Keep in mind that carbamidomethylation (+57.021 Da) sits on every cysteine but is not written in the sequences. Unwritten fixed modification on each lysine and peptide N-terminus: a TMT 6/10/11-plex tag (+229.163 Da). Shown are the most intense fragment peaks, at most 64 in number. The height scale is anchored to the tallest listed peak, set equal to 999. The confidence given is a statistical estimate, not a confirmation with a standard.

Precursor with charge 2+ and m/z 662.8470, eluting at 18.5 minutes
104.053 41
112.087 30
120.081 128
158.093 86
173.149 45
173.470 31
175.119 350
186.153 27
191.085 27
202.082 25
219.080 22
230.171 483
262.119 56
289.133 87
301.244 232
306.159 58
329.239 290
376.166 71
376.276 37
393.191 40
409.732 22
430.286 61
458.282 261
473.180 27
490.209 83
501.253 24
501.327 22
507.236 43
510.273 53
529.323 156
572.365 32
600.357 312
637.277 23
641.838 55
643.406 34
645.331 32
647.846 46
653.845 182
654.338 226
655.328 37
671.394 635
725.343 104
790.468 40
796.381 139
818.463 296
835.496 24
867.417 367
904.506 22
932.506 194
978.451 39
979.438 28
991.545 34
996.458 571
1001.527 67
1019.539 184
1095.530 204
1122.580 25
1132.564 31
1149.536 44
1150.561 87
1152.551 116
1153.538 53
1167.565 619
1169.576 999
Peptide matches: {"VEAAAFNSMR": "99%"}
Molecular formula: C54[13C]4H94N15[15N]O17S; Theoretical neutral mass: 1323.6808 Da; Error: -1.0 ppm; Intensity explained: 70%; Bond coverage: 9 of 9; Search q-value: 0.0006; Protein match: Ion transport domain-containing protein (CHLRE_10g434600v5, A0A2K3DA34); Position in protein: 444-453; Stretches of unproven order: none
Peak annotations: {"175.12": "y_1", "306.16": "y_2", "393.19": "y_3", "507.24": "y_4", "725.34": "y_6", "796.38": "y_7", "867.42": "y_8", "996.46": "y_9", "329.24": "b_1", "458.28": "b_2", "529.32": "b_3", "600.36": "b_4", "671.39": "b_5", "818.46": "b_6", "932.51": "b_7", "1019.54": "b_8", "158.09": "y_1-NH3", "289.13": "y_2-NH3", "376.17": "y_3-NH3", "490.21": "y_4-NH3", "637.28": "y_5-NH3", "978.45": "y_9-H2O", "979.44": "y_9-NH3", "1001.53": "b_8-H2O", "1132.56": "b_9-H2O", "301.24": "a_1", "430.29": "a_2", "501.33": "a_3", "572.37": "a_4", "790.47": "a_6", "904.51": "a_7", "991.55": "a_8", "653.85": "p-H2O 2+", "654.34": "p-NH3 2+", "191.09": "int SM-CO", "202.08": "int NS", "219.08": "int SM", "262.12": "int FN", "104.05": "imm. M", "112.09": "imm. R-NH3", "120.08": "imm. F", "230.17": "tag ion"}

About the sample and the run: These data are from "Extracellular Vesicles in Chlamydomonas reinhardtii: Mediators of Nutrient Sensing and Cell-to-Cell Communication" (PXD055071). The analysed material came from Chlamydomonas reinhardtii. Conditions of this sample: material: extracellular vesicles from culture medium. Cleavage enzyme: trypsin. Which instrument and fragmentation? Orbitrap Fusion and HCD.